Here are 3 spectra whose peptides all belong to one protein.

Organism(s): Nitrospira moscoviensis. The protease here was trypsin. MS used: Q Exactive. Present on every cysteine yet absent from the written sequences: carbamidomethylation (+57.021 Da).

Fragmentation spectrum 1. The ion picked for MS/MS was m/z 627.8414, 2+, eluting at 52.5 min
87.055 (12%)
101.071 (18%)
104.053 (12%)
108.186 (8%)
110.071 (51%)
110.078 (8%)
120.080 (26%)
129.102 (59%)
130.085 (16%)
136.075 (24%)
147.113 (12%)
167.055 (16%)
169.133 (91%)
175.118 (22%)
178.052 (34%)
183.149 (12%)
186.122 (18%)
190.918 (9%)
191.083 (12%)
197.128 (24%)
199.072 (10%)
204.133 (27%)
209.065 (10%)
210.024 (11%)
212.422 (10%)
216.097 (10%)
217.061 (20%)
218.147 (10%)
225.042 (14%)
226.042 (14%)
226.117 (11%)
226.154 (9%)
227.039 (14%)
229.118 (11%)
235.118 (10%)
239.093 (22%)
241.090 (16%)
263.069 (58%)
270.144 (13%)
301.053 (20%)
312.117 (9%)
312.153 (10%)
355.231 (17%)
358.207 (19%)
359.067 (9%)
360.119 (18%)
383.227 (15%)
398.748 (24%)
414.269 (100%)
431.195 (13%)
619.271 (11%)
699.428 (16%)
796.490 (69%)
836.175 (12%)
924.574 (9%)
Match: M(ox)DPVPTALPIGK [confident, 99%]
Peak identities: 104.053 (M immonium), 129.102 (y1-H2O+), 130.085 (y1-NH3+), 147.113 (y1+), 186.122 (y2-H2O+), 199.072 (b2-CH4SO+), 204.133 (y2+), 263.069 (b2+), 270.144 (int(PTA)), 312.153 (int(DPV)), 360.119 (b3+), 383.227 (int(PTAL)), 398.748 (y8++), 414.269 (y4+), 796.490 (y8+)

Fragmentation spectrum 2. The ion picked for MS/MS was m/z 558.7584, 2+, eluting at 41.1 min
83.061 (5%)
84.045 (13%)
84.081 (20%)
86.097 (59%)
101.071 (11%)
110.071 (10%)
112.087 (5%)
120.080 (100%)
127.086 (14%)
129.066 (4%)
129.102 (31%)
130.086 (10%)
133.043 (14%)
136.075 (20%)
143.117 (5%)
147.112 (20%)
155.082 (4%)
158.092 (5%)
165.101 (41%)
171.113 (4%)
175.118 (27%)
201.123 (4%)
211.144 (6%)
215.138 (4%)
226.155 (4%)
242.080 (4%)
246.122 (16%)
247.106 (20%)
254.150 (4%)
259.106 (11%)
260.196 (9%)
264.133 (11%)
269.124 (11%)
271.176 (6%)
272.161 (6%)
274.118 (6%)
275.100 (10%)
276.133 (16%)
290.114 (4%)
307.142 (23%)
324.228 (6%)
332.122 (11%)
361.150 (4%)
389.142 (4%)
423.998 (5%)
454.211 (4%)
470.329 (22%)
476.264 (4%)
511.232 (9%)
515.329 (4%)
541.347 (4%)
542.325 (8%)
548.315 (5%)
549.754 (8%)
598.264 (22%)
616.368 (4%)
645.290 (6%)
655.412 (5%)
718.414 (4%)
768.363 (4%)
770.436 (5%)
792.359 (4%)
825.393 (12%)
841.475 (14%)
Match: QYGGLSGFCK [confident, 99%]
Peak identities: 84.045 (Q-NH3 immonium), 84.081 (K-NH3 immonium), 86.097 (L/I immonium), 101.071 (a1+), 120.080 (F immonium), 129.102 (y1-H2O+), 130.086 (y1-NH3+), 133.043 (C(cam) immonium), 136.075 (Y immonium), 143.117 (int(GL-CO)), 147.112 (y1+), 171.113 (int(GL)), 201.123 (int(LS)), 264.133 (a2+), 274.118 (b2-H2O+), 275.100 (b2-NH3+), 290.114 (y2-NH3+), 307.142 (y2+), 332.122 (b3-NH3+), 389.142 (b4-NH3+), 454.211 (y3+), 511.232 (y4+), 549.754 (precursor-H2O++), 598.264 (y5+), 645.290 (b7-H2O+), 768.363 (y7+), 792.359 (b8-H2O+), 825.393 (y8+)
Another precursor seems to contribute: FQADGQPLLK (2+), giving 260.196 (y2+), 276.133 (b2+), 470.329 (y4+), 655.412 (y6+), 770.436 (y7+), 841.475 (y8+)

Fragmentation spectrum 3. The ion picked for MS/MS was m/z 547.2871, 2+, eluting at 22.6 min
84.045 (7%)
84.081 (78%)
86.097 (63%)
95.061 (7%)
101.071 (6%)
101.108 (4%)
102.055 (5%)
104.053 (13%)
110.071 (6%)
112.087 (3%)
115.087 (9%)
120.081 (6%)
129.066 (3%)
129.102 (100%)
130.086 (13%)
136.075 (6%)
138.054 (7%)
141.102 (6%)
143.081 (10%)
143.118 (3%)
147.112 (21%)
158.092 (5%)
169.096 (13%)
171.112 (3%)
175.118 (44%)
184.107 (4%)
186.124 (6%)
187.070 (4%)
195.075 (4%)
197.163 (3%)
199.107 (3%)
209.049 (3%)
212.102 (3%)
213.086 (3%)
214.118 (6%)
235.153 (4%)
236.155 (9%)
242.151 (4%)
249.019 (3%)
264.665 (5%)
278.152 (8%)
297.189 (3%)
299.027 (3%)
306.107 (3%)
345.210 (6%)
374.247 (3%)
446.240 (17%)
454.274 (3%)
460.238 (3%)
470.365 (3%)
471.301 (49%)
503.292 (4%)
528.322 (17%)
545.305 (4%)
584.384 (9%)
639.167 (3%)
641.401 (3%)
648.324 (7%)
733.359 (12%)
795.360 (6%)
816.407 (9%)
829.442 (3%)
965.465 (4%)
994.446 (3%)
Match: KGLGYEPAMK [confident, 99%]
Peak identities: 84.045 (E-H2O immonium), 84.081 (K-NH3 immonium), 86.097 (L/I immonium), 101.108 (a1+), 102.055 (E immonium), 104.053 (M immonium), 129.102 (y1-H2O+), 130.086 (y1-NH3+), 136.075 (Y immonium), 147.112 (y1+), 169.096 (b2-NH3+), 186.124 (b2+), 278.152 (y2+), 446.240 (y4+), 648.324 (b6+), 795.360 (y7+), 816.407 (b8+), 965.465 (y9+)

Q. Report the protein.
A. 1-deoxy-D-xylulose-5-phosphate synthase (dxs, A0A0K2G973).

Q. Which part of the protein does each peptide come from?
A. QYGGLSGFCK (93-102), KGLGYEPAMK (281-290), MDPVPTALPIGK (481-492).

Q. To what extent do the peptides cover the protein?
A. 32 of the 648 residues, or 5%.